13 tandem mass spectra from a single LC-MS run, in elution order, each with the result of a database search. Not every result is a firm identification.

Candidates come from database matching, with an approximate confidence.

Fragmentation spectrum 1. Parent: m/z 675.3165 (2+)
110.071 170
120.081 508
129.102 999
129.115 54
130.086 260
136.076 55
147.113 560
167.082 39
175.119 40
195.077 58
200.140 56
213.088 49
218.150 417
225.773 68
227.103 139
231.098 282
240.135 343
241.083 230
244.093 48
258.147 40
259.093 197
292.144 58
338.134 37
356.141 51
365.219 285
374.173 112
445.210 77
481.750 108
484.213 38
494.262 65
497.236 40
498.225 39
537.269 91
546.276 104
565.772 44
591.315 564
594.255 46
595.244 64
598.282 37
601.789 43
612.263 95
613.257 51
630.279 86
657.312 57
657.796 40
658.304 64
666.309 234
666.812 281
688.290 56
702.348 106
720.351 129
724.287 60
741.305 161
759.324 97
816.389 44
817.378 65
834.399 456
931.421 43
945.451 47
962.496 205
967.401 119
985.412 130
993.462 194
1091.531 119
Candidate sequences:
- EEEKNEPEFAK - 99%
Modifications: none; Theoretical neutral mass: 1348.6147 Da
Peak labels: 129.102 y1-H2O; 591.315 y5; 147.113 y1; 120.081 imm F; 834.399 y7; 218.150 y2; 240.135 internal EK-H2O; 365.219 y3; 231.098 a2; 666.812 p-H2O 2+ iso1; 130.086 y1-NH3; 666.309 p-H2O 2+; 241.083 b2-H2O; 962.496 y8; 259.093 b2; 741.305 b6-H2O; 227.103 internal EP; 985.412 b8; 720.351 y6; 967.401 b8-H2O; 1091.531 y9; 374.173 internal PEF; 481.750 y8 2+; 702.348 y6-H2O; 546.276 y9 2+; 759.324 b6; 612.263 b5-H2O; 537.269 y9-H2O 2+; 630.279 b5; 445.210 internal PEFA; 494.262 y4; 817.378 y7-NH3; 200.140 y2-H2O; 244.093 internal NE; 816.389 y7-H2O; 601.789 y10-H2O 2+; 258.147 internal EK; 498.225 b4-H2O

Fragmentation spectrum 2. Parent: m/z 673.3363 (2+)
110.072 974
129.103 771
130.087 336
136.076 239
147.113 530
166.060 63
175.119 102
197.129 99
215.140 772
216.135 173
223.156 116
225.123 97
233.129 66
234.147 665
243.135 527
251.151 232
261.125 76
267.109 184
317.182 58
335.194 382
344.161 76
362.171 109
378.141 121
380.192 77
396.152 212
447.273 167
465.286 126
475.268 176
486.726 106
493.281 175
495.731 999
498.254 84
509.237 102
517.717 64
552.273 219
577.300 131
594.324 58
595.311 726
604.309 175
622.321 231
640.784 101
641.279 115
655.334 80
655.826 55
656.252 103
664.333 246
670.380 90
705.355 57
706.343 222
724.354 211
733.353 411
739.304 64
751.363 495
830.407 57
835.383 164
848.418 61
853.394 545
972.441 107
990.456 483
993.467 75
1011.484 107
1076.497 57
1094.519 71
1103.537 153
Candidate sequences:
- ELLHEEPYTSK - 99%
Modifications: none; Theoretical neutral mass: 1344.6561 Da
Peak labels: 495.731 y8 2+; 110.072 imm H; 215.140 a2; 129.103 y1-H2O; 595.311 y5; 234.147 y2; 853.394 y7; 147.113 y1; 243.135 b2; 751.363 b6; 990.456 y8; 733.353 b6-H2O; 335.194 y3; 130.087 y1-NH3; 664.333 p-H2O 2+; 136.076 imm Y; 251.151 internal LH; 622.321 b5; 706.343 y6-H2O; 552.273 y9 2+; 396.152 internal HEE; 724.354 y6; 267.109 internal HE; 475.268 b4-H2O; 493.281 b4; 604.309 b5-H2O; 216.135 y2-H2O; 835.383 y7-H2O; 1103.537 y9; 577.300 y5-H2O; 465.286 a4; 378.141 internal HEE-H2O; 223.156 internal LH-CO; 362.171 internal PYT; 1011.484 b8; 972.441 y8-H2O; 486.726 y8-H2O 2+; 509.237 internal LHEE; 225.123 b2-H2O; 498.254 y4; 380.192 internal LHE; 261.125 internal PY; 344.161 internal PYT-H2O; 993.467 b8-H2O; 1094.519 b9-H2O; 233.129 internal PY-CO; 848.418 b7; 317.182 y3-H2O; 594.324 a5; 830.407 b7-H2O

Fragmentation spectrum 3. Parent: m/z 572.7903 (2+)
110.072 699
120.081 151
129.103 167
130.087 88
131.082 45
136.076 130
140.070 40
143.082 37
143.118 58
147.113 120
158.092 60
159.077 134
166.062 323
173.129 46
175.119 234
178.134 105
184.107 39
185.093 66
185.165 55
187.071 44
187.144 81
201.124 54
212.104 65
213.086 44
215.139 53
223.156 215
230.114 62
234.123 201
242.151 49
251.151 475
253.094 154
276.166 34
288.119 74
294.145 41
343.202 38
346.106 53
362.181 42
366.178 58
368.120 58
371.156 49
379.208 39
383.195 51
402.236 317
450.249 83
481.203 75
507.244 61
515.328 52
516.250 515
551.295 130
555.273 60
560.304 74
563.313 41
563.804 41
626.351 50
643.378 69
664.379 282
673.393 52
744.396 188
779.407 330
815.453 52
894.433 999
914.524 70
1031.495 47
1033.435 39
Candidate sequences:
- LHDDLTAGFR - 99%
Modifications: none; Theoretical neutral mass: 1143.5673 Da
Peak labels: 894.433 y8; 110.072 imm H; 516.250 y9 2+; 251.151 b2; 779.407 y7; 664.379 y6; 175.119 y1; 223.156 a2; 253.094 internal HD; 120.081 imm F; 551.295 y5; 450.249 y4; 187.144 internal LT-CO; 481.203 b4; 212.104 internal TAG-H2O; 230.114 internal TAG; 507.244 y9-H2O 2+; 158.092 y1-NH3; 368.120 internal HDD; 366.178 b3; 215.139 internal LT; 1031.495 y9; 362.181 y3-NH3; 379.208 y3

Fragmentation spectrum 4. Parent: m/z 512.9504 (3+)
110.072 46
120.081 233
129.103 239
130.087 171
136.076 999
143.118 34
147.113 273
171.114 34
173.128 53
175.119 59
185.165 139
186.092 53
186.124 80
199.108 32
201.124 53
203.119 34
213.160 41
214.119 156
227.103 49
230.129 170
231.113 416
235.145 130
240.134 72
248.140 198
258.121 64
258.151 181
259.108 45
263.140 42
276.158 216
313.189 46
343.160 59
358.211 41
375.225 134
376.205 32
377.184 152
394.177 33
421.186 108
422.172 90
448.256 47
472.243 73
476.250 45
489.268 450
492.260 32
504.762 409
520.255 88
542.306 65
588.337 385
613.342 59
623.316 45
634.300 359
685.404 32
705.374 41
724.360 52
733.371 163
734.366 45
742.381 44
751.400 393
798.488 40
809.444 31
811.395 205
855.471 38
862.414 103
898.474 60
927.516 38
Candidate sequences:
- VTIDNPHATISQLK - 60%
Peak labels: 489.268 y9-NH3 2+; 147.113 y1; 129.103 y1-H2O; 130.087 y1-NH3; 173.128 a2; 201.124 b2; 110.072 imm H

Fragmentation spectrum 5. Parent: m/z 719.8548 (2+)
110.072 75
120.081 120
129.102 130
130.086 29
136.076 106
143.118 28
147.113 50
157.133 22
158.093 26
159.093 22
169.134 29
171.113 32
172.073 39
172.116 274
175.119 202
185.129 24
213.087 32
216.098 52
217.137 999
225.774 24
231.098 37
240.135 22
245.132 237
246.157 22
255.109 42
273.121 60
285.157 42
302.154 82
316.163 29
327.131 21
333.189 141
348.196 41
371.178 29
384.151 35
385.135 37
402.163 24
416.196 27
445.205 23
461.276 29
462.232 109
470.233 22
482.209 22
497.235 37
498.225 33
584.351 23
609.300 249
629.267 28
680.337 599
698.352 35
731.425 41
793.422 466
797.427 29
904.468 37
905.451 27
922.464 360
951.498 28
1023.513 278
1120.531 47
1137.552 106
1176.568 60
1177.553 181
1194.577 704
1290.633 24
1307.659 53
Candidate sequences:
- MLGNTEIAFESAR - 99%
Modifications: none; Theoretical neutral mass: 1437.6922 Da
Peak labels: 217.137 a2; 1194.577 y11; 680.337 y6; 793.422 y7; 922.464 y8; 1023.513 y9; 609.300 y5; 245.132 b2; 175.119 y1; 1177.553 y11-NH3; 333.189 y3; 120.081 imm F; 462.232 y4; 1137.552 y10; 302.154 b3; 273.121 internal GNT; 1176.568 y11-H2O; 1307.659 y12; 216.098 internal NT; 1120.531 y10-NH3; 255.109 internal GNT-H2O; 285.157 internal LGN; 172.073 internal GN; 231.098 internal TE; 213.087 internal TE-H2O; 171.113 internal LG; 316.163 y3-NH3; 629.267 b6-NH3; 143.118 internal LG-CO; 416.196 b4; 158.093 y1-NH3; 185.129 internal IA; 402.163 internal GNTE; 1290.633 y12-NH3; 445.205 y4-NH3; 157.133 internal IA-CO; 246.157 y2

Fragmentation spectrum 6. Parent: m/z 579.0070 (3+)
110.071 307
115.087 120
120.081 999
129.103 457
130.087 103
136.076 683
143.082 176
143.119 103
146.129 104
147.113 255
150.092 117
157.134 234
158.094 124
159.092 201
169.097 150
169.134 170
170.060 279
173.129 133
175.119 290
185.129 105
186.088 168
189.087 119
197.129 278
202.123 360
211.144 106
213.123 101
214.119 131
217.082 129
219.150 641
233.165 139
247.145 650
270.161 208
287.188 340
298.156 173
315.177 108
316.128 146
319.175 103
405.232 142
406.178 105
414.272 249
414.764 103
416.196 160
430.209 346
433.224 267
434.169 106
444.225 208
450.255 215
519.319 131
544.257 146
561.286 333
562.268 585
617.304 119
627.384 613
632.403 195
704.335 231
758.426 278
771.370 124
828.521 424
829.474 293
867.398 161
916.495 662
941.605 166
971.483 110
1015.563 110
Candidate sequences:
- VNTQTHLLPVLATSIK - 90%
Modifications: none; Theoretical neutral mass: 1734.0040 Da
Peak labels: 129.103 y1-H2O; 828.521 y8; 110.071 imm H; 147.113 y1; 632.403 y6; 941.605 y9; 214.119 b2; 519.319 y5; 130.087 y1-NH3; 414.764 y8 2+
Likely also present: AAVSAMPELLR, 2+, precursor 579.32. Ions: 143.082 b2; 175.119 y1; 627.384 y5; 758.426 y6; 916.495 y8; 1015.563 y9

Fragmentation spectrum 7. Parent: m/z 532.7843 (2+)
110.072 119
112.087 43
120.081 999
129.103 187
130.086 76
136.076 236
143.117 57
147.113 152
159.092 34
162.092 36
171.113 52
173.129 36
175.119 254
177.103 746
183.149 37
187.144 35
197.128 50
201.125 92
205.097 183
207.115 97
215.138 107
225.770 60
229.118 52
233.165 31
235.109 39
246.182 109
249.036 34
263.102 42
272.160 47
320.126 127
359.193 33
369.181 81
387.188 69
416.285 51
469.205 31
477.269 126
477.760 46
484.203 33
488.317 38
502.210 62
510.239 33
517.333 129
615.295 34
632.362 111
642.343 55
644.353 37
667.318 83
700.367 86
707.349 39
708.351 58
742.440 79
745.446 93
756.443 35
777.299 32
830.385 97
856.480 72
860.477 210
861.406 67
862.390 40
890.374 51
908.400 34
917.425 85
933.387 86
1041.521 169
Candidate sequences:
- GFDLDTGIVK - 99%
Modifications: none; Theoretical neutral mass: 1063.5550 Da
Peak labels: 120.081 imm F; 177.103 a2; 860.477 y8; 129.103 y1-H2O; 205.097 b2; 147.113 y1; 517.333 y5; 320.126 b3; 632.362 y6; 246.182 y2; 745.446 y7; 201.125 internal DL-CO; 130.086 y1-NH3; 387.188 internal LDTG; 143.117 internal GI-CO; 171.113 internal GI; 229.118 internal DL; 416.285 y4; 272.160 internal TGI; 263.102 internal FD; 235.109 internal FD-CO

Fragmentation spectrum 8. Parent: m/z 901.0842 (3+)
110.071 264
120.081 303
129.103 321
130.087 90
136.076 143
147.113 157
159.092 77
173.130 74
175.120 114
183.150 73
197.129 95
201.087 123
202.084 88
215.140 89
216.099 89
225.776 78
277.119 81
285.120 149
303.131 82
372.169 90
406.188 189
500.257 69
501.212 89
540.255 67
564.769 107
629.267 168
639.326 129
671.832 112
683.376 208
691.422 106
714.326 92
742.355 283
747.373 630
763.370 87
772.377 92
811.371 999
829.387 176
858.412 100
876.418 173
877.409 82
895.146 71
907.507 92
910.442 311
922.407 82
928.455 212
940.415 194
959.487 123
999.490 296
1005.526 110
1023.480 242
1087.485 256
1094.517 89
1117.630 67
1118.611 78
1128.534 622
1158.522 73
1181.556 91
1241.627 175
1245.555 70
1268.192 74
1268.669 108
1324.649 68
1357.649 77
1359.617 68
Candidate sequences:
- AYHEQLSVAEITNSAFEPSSM[Oxidation]M[Oxidation]VK - 99%
Modifications: oxidation on M21 and oxidation on M22; Theoretical neutral mass: 2700.2411 Da
Peak labels: 811.371 y7; 747.373 y7-CH4SO; 1128.534 b10; 129.103 y1-H2O; 910.442 b8-H2O; 120.081 imm F; 999.490 b9; 742.355 b6; 110.071 imm H; 1087.485 y9; 1023.480 y9-CH4SO; 928.455 b8; 940.415 y8; 406.188 y7 2+; 829.387 b7; 1241.627 b11; 876.418 y8-CH4SO; 629.267 b5; 147.113 y1; 285.120 internal TNS-H2O; 136.076 imm Y; 201.087 internal AE; 671.832 b12 2+; 564.769 b10 2+; 197.129 internal IT-H2O; 714.326 y6; 772.377 b14 2+; 1181.556 y11-CH4SO; 130.087 y1-NH3; 372.169 b3; 215.140 internal IT; 216.099 internal TN; 1094.517 y10-CH4SO; 501.212 b4; 202.084 internal NS; 763.370 b14-H2O 2+; 922.407 y8-H2O; 877.409 y23 3+; 303.131 internal TNS; 277.119 internal FE; 1158.522 y10; 1245.555 y11; 500.257 b9 2+; 1324.649 b12-H2O; 540.255 y4

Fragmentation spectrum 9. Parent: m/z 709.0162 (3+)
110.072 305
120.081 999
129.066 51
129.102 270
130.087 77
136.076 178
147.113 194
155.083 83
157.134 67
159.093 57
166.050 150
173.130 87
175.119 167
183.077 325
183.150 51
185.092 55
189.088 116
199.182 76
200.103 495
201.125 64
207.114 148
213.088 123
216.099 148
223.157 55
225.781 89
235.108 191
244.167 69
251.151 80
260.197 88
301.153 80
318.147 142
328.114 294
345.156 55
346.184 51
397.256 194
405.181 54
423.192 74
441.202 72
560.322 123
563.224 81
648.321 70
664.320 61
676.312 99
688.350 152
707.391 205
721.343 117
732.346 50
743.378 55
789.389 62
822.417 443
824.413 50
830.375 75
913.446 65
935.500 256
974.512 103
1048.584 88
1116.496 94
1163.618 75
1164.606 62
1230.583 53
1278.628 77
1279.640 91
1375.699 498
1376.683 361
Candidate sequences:
- AQTSFSQPDDLIDFYHLK - 99%
Modifications: none; Theoretical neutral mass: 2124.0164 Da
Peak labels: 120.081 imm F; 1375.699 y11; 200.103 b2; 822.417 y6; 183.077 b2-NH3; 110.072 imm H; 328.114 internal PDD; 129.102 y1-H2O; 935.500 y7; 707.391 y5; 147.113 y1; 397.256 y3; 235.108 internal SF; 136.076 imm Y; 688.350 y11 2+; 207.114 internal SF-CO; 216.099 internal SQ; 213.088 internal PD; 560.322 y4; 189.088 internal TS; 1048.584 y8; 260.197 y2; 563.224 internal DFYH; 251.151 internal HL; 301.153 b3; 130.087 y1-NH3; 1163.618 y9; 830.375 b8-NH3; 441.202 internal PDDL; 185.092 internal PD-CO; 743.378 y12-H2O 2+; 223.157 internal HL-CO

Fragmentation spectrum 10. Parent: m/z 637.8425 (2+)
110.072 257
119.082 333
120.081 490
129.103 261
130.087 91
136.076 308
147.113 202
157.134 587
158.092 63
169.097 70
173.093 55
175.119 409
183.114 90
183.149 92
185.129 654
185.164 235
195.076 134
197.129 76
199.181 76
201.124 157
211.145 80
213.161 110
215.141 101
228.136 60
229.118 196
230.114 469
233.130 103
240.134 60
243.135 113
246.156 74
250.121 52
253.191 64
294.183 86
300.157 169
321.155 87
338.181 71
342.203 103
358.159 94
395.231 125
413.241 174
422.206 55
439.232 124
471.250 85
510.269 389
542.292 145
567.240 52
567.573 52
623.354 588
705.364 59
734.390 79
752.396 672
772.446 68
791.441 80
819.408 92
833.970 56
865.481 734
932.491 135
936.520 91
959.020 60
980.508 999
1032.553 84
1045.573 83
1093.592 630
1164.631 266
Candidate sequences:
- TQILNYFTFK - 99%
Modifications: none; Theoretical neutral mass: 1273.6707 Da
Peak labels: 120.081 imm F; 230.114 b2; 136.076 imm Y; 129.103 y1-H2O; 147.113 y1; 932.491 y7; 395.231 y3; 819.408 y6; 130.087 y1-NH3; 294.183 y2; 1045.573 y8; 705.364 y5

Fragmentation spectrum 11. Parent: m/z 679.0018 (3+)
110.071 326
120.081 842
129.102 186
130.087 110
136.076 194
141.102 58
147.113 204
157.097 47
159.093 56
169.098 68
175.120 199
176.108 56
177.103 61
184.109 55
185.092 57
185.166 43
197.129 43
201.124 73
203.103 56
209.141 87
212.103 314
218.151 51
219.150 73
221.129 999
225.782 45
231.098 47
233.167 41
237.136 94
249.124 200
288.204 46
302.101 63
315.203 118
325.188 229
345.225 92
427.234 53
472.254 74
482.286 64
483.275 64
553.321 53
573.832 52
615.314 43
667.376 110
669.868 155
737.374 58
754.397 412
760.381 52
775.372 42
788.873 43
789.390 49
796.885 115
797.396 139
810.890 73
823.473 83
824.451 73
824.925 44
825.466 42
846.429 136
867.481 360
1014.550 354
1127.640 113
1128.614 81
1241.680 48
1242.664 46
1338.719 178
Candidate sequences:
- TFEDGFPNLFISNAHGIR - 99%
Modifications: none; Theoretical neutral mass: 2033.9959 Da
Peak labels: 221.129 a2; 120.081 imm F; 754.397 y7; 867.481 y8; 1014.550 y9; 110.071 imm H; 212.103 internal PN; 325.188 internal PNL; 249.124 b2; 175.120 y1; 1338.719 y12; 669.868 y12 2+; 1127.640 y10; 345.225 y3; 472.254 internal FPNL; 201.124 internal IS; 482.286 y4; 302.101 internal EDG; 737.374 y7-NH3; 184.109 internal PN-CO; 553.321 y5; 1241.680 y11; 288.204 y2

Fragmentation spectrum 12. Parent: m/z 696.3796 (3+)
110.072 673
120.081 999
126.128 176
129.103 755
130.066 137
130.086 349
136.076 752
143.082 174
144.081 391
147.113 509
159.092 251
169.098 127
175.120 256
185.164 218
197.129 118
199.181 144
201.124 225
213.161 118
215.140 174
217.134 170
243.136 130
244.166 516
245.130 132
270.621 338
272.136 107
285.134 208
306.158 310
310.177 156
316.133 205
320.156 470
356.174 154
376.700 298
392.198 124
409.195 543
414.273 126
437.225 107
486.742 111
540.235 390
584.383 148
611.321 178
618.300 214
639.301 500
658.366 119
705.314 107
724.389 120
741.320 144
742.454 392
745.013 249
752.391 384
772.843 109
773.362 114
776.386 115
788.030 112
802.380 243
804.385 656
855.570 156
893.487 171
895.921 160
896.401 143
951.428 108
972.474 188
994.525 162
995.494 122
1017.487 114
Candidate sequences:
- FHAVYWPAM[Oxidation]LLSAGIGLPK - 99%
Modifications: oxidation on M9; Theoretical neutral mass: 2086.1074 Da
Peak labels: 120.081 imm F; 129.103 y1-H2O; 136.076 imm Y; 110.072 imm H; 804.385 b6; 244.166 y2; 147.113 y1; 742.454 y8; 752.391 b13 2+; 130.086 y1-NH3; 159.092 imm W; 201.124 internal LS; 618.300 b5; 285.134 b2; 316.133 internal PAM[Oxidation]; 972.474 b8; 893.487 y17-NH3 2+; 356.174 b3; 584.383 y6; 169.098 internal PA; 414.273 y4; 776.386 a6; 486.742 b8 2+; 437.225 b4-H2O

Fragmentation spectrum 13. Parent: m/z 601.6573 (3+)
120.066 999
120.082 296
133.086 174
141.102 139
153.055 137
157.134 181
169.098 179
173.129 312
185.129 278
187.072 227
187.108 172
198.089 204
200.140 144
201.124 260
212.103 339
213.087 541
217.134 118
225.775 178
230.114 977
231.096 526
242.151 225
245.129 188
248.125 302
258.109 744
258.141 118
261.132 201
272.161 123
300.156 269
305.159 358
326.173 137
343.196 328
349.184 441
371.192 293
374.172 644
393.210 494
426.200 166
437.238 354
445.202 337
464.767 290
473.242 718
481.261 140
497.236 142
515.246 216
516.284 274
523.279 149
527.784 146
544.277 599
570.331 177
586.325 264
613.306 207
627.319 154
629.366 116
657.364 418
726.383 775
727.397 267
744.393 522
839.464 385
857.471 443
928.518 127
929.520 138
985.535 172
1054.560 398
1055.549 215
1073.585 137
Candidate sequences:
- APFEVISLAGSIADALQT - 99%
Modifications: none; Theoretical neutral mass: 1801.9462 Da
Peak labels: 120.066 y1; 230.114 y2-H2O; 726.383 b7-H2O; 258.109 internal ADA; 473.242 internal PFEV; 374.172 internal PFE; 544.277 b5; 231.096 y2-NH3; 744.393 b7; 857.471 b8; 657.364 b6; 1054.560 b11-H2O; 839.464 b8-H2O; 445.202 b4; 343.196 y3-H2O; 173.129 internal IS-CO; 248.125 y2; 120.082 imm F; 371.192 internal IADA; 185.129 internal LA; 516.284 a5; 300.156 internal IAD; 586.325 internal PFEVI; 201.124 internal IS; 187.072 internal AD; 242.151 internal LQ; 245.129 internal PF; 157.134 internal LA-CO; 169.098 b2; 985.535 b10; 141.102 a2; 929.520 b9 iso1; 928.518 b9; 272.161 internal SLA; 217.134 internal PF-CO; 629.366 a6

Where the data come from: Enzyme: trypsin. Fragmentation was done with HCD.